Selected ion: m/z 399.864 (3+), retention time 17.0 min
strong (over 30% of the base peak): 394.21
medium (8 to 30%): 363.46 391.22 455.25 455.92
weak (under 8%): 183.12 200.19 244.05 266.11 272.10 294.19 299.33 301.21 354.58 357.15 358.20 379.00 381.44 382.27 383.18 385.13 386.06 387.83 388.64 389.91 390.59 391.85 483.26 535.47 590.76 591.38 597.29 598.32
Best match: QC(cam)LAQNAQHK (prob. 99%)
Monoisotopic mass: 1196.5720 Da | Cleavages seen: 2 of 9
Peak annotations:
mz,ion
597.29,y5
299.33,y5++
363.46,y6++
272.10,b2-NH3
455.25,y8++ or b4-H2O
598.32,y5 M+1

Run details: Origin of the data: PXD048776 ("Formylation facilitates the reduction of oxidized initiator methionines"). In terms of species, the sample is from Escherichia coli. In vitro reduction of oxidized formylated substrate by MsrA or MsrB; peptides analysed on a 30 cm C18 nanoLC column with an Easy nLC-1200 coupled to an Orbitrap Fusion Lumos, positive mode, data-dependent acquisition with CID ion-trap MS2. Sample conditions: method: C18 nanoLC, Orbitrap Fusion Lumos, positive mode, DDA CID. Proteins were digested with trypsin. Fragment ions were generated by CID. The fragment scans are low resolution (about ±0.5 m/z).